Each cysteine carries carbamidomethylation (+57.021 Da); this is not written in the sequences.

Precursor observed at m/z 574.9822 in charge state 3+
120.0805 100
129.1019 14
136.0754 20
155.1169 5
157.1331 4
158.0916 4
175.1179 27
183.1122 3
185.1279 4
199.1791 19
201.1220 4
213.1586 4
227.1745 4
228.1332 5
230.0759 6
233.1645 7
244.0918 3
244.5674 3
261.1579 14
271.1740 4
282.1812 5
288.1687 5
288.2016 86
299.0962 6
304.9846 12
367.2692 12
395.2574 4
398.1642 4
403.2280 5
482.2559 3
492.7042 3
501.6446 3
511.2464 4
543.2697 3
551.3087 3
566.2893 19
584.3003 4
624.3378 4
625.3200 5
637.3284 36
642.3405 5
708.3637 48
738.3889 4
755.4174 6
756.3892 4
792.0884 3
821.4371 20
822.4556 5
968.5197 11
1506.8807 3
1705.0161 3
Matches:
#1 LLNDSVLFLAAYDLR | 0.99
Theoretical neutral mass: 1721.9352 Da; Mass error: -6.1 ppm; Protein match: Tubulin-specific chaperone C (Tbcc, Q8VCN9); Protein positions: 96-110; Taxon: Mus musculus; Order taken from the database: N3-S5
Matched peaks: imm(F) at 120.0805, imm(Y) at 136.0754, int(LA-CO) at 157.1331, y1-NH3 at 158.0916, y1 at 175.1179, int(LA) at 185.1279, a2 at 199.1791, int(VL) at 213.1586, b2 at 227.1745, int(LN) at 228.1332, int(ND) at 230.0759, int(LF-CO) at 233.1645, int(LF) at 261.1579, y2-NH3 at 271.1740, y2 at 288.2016, y3 at 403.2280, b5 at 543.2697, y4 at 566.2893, b6-H2O at 624.3378, b6-NH3 at 625.3200, y5 at 637.3284, b6 at 642.3405, y6 at 708.3637, b7-NH3 at 738.3889, b7 at 755.4174, y7 at 821.4371, y8 at 968.5197

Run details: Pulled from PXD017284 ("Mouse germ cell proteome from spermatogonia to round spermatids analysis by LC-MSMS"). Taxonomy: Mus musculus. The protein sample was treated with trypsin for digestion. Acquisition: HCD on Q Exactive HF.